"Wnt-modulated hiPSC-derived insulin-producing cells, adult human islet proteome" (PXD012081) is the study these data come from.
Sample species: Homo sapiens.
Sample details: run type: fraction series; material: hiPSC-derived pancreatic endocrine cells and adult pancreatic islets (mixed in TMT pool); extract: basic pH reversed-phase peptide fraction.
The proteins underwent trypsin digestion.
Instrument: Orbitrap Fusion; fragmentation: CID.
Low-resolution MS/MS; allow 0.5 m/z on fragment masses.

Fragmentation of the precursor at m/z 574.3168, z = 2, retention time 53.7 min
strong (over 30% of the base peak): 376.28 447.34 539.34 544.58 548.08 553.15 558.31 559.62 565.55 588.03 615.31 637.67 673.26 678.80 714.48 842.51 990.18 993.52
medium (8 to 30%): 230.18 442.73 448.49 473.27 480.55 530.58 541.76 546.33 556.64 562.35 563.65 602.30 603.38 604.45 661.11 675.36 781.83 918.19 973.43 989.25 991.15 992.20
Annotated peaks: 565.55 precursor-H2O++ | 615.31 b4+ | 714.48 b5+ | 842.51 b6+ | 675.36 y6+ | 973.43 b7+ | 473.27 b2+
Candidate: (tmt)-GWAAVQMR [very high]
Modified residues: a TMT 6/10/11-plex tag on the N-terminus | Formula: C48[13C]4H83N14[15N]O12S | Matched intensity: 19% | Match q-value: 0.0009 | Source protein: Trafficking protein particle complex subunit 9 (TRAPPC9, Q96Q05) | Residues: 455-462 | Taxon: Homo sapiens | Order not fixed by the main ion series: G1-W2